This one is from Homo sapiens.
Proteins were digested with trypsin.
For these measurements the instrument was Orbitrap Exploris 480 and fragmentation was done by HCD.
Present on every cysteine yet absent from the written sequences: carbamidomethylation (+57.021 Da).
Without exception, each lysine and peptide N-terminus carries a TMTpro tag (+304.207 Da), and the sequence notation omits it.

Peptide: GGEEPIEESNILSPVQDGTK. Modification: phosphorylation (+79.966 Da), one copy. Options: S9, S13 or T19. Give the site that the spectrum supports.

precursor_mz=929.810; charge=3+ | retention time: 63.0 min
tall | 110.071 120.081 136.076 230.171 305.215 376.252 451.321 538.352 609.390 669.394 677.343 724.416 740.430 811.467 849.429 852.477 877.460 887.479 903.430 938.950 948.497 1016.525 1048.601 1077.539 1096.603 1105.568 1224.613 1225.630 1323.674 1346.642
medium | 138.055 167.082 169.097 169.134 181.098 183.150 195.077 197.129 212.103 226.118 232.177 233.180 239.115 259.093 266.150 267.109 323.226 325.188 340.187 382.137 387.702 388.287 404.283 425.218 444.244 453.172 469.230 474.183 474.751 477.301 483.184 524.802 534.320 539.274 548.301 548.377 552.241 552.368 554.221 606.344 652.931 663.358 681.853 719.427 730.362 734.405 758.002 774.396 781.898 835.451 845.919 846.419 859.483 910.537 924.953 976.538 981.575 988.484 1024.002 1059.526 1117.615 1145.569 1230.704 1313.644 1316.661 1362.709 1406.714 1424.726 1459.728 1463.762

Looking at b_10 at 1346.642 and b_11 at 1459.728, the match is with S13, not with S9. It is S13, and not T19, that fits y_3 at 609.390, y_4 at 724.416 and y_5 at 852.477. The site is S13, and the peptide is written GGEEPIEESNILS(+79.97)PVQDGTK.

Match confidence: 0.90
Peaks accounted for: 451.321 y_1 +K; 552.368 y_2 +T; 609.390 y_3 +G; 724.416 y_4 +D; 852.477 y_5 +Q; 1048.601 y_7 +PV; 524.802 y_7²⁺; 548.301 b_3 +GGE; 677.343 b_4 +E; 774.396 b_5 +P; 887.479 b_6 +I; 1016.525 b_7 +E; 1145.569 b_8 +E; 1346.642 b_10 +SN; 1459.728 b_11 +I; 835.451 y_5-NH3; 1117.615 y_8-H3PO4; 1230.704 y_9-H3PO4; 1424.726 y_10-NH3; 859.483 a_6; 325.188 PVQ internal; 340.187 EPI internal; 469.230 EEPI internal; 305.215 whole tag
Apparently also in the isolation window: ATGEADVEFVTHEDAVAAMSK, 3+, precursor 929.48. Ions: 477.301 b_2; 534.320 b_3; 538.352 y_2; 669.394 y_3; 734.405 b_5; 740.430 y_4; 811.467 y_5; 849.429 b_6; 910.537 y_6; 948.497 b_7; 981.575 y_7; 1077.539 b_8; 1096.603 y_8; 1224.613 b_9; 1323.674 b_10; 1362.709 y_10